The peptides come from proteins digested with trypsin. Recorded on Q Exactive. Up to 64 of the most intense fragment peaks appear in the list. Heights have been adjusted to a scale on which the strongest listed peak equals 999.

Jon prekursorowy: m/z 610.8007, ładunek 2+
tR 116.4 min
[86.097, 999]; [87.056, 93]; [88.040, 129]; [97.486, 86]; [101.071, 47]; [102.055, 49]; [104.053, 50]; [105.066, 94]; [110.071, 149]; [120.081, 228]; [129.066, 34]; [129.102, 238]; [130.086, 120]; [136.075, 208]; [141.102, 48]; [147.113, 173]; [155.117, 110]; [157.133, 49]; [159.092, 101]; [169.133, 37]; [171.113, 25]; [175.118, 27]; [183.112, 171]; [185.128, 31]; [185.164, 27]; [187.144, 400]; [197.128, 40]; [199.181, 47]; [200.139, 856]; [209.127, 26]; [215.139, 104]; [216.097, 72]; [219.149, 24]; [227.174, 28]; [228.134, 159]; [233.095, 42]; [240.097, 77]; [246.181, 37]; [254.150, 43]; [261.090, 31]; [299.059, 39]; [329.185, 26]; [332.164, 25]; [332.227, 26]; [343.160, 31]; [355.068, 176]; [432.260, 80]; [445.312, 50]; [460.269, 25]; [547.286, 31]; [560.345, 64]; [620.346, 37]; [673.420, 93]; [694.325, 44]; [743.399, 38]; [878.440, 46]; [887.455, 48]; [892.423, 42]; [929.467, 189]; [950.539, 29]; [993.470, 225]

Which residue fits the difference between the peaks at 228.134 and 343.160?
They sit 115.026 apart, and that matches aspartate (D) (residue mass 115.027).

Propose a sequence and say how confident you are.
{"NIDAIM(ox)DWVK": "99%"}

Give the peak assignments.
imm L/I = 86.097, a1 = 87.056, imm D = 88.040, imm M = 104.053, y1-H2O = 129.102, y1-NH3 = 130.086, y1 = 147.113, internal-AI-CO = 157.133, imm W = 159.092, internal-AI = 185.128, a2 = 200.139, b2 = 228.134, y2 = 246.181, internal-AIM(ox) = 332.164, b3 = 343.160, y3 = 432.260, y4 = 547.286, y5 = 694.325, y7 = 878.440, y8-CH4SO = 929.467, y8 = 993.470